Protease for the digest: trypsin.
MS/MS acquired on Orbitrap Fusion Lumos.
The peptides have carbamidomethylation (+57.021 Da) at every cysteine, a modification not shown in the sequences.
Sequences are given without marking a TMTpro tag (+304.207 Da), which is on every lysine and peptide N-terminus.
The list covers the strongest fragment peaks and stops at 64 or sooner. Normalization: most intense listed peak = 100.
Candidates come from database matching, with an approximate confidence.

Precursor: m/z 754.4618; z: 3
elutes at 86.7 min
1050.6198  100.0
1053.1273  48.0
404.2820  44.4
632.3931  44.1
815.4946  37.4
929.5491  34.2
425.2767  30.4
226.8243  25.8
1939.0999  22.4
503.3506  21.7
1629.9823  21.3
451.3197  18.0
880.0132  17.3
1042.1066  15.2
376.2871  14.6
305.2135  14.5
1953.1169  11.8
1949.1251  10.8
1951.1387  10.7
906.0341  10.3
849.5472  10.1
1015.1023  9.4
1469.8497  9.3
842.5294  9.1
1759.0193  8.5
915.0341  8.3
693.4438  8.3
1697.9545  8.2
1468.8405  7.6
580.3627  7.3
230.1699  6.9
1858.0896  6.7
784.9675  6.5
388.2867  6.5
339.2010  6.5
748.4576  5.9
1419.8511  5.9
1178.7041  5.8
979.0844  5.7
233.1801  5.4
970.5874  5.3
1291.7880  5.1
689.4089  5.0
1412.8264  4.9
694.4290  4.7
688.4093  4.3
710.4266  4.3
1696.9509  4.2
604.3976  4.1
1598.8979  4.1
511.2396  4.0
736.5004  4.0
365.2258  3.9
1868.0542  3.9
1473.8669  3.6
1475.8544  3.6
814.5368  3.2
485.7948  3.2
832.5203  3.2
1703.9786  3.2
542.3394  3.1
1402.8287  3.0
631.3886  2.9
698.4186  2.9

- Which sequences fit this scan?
  * VVEPIQLLTDRLEK (prob. 0.99)

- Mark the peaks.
  451.3197  y1
580.3627  y2
693.4438  y3
849.5472  y4
425.2767  y4++
1178.7041  y7
1291.7880  y8
1419.8511  y9
710.4266  y9++
1629.9823  y11
815.4946  y11++
1759.0193  y12
880.0132  y12++
1858.0896  y13
929.5491  y13++
404.2820  b1
503.3506  b2
632.3931  b3
842.5294  b5
970.5874  b6
1412.8264  b10
784.9675  b11++
906.0341  b13++
832.5203  y4-NH3
1402.8287  y9-NH3
376.2871  a1
604.3976  a3
814.5368  a5
748.4576  precursor-H2O+++
339.2010  int. PIQ
305.2135  cleaved tag

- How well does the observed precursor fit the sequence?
  With a calculated m/z of 754.4623, the error comes to -0.7 ppm.

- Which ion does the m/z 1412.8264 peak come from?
  Peak m/z 1412.8264 -> b10: the first 10 residues (VVEPIQLLTD), charge 1+.

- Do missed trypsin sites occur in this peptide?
  The chain stayed uncut after R11, which makes 1.

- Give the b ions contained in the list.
  b1, b2, b3, b5, b6, b10, b11 and b13.